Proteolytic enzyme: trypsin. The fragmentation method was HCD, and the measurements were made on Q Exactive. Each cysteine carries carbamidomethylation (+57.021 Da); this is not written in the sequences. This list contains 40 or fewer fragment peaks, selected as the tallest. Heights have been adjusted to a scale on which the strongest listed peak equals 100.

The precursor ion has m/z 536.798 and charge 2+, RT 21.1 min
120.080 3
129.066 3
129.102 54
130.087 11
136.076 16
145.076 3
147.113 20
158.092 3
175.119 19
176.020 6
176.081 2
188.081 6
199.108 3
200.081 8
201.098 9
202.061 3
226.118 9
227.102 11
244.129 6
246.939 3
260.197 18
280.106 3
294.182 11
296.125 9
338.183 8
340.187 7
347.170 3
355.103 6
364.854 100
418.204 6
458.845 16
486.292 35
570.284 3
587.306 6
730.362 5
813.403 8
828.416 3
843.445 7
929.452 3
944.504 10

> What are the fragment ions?
147.113: y1, 260.197: y2, 486.292: y4, 730.362: y6, 843.445: y7, 587.306: b5, 813.403: b7, 129.102: y1-H2O, 130.087: y1-NH3, 340.187: internal PEI

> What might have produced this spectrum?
{"KTIEDPEIK": "99%"}

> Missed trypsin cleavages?
Missed cleavage count: 1; located after K1.

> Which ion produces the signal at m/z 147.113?
What appears at m/z 147.113 is y1, namely the last residue (K), charge 1+.

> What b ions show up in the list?
b5 and b7.